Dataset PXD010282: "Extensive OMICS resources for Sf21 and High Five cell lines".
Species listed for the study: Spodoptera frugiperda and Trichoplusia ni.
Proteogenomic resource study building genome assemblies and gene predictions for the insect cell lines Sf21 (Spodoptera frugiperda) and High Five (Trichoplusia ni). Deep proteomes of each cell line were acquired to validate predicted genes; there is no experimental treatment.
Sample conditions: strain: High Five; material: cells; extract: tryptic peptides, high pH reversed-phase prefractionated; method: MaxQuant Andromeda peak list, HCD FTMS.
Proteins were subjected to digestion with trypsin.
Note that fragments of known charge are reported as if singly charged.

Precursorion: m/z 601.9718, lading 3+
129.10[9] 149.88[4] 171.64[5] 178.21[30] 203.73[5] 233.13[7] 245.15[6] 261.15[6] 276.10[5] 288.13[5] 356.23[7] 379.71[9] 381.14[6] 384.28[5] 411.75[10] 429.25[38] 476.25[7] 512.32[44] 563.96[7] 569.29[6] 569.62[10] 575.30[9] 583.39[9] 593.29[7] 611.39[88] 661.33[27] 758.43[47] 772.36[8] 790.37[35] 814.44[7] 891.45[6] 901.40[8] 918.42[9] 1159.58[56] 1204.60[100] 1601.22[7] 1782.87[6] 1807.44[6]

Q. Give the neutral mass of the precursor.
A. Computed: 1802.894 Da. Method: (m/z − 1.00728) × 3.

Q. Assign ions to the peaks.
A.
129.10 → y1-H2O
261.15 → y2
276.10 → internal M(+15.99)Q
379.71 → b6++
476.25 → y4
512.32 → b4
611.39 → b5
661.33 → y6
758.43 → b6
772.36 → y7-H2O
790.37 → y7
901.40 → y8-NH3
918.42 → y8

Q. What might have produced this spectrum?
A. RILEVM(+15.99)QQEANNTNK
Certainty: 99%

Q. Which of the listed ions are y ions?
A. y2, y4, y6, y7 and y8.

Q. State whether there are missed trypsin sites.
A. It contains 1, located after R1.

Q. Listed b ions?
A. b4, b5 and b6.

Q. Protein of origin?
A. Insulin-like growth factor 2 mRNA-binding protein 1 isoform X1 (LOC118270986, A0A9R0E6X9, Spodoptera frugiperda), residues 228 to 242 (not unique: other genes encoding it, 1).